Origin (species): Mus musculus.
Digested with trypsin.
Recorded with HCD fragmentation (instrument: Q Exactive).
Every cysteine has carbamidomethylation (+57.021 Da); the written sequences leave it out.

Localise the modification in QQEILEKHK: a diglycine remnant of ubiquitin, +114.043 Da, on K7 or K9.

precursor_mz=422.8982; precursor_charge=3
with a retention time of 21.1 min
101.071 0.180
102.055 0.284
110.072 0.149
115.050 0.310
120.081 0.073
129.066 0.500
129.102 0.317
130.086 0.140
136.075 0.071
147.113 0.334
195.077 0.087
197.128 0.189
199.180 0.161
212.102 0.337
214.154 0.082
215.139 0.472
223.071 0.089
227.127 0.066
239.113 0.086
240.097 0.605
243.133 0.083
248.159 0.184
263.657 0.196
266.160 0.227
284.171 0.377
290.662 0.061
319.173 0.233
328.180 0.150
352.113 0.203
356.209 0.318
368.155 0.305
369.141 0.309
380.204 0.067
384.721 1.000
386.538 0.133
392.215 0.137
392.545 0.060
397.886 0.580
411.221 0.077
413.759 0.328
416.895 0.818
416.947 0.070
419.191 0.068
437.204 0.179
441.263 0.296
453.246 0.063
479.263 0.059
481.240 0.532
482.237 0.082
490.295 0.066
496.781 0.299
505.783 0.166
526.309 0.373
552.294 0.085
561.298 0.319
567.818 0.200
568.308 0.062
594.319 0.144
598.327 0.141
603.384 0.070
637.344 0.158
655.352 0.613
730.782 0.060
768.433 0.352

A modification at K7 accounts for y1+ at 147.113 and y2+ at 284.171, whereas one at K9 does not. The site is K7: QQEILEK(+114.04)HK.

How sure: 0.99
Explained peaks: 101.071 (a1+), 102.055 (immonium E), 110.072 (immonium H), 129.102 (y1-H2O+), 130.086 (y1-NH3+), 147.113 (y1+), 215.139 (int EI-CO), 239.113 (b2-H2O+), 240.097 (b2-NH3+), 243.133 (int EI), 263.657 (y3++), 266.160 (y2-H2O+), 284.171 (y2+), 319.173 (y4-H2O++), 328.180 (y4++), 368.155 (b3-H2O+), 369.141 (b3-NH3+), 380.204 (int K(+114.04)H), 384.721 (y5++), 416.895 (precursor-H2O+++), 441.263 (y6++), 481.240 (b4-H2O+), 496.781 (y7-H2O++), 505.783 (y7++), 526.309 (y3+), 561.298 (y8-NH3++), 594.319 (b5-H2O+), 637.344 (y4-H2O+), 655.352 (y4+), 768.433 (y5+)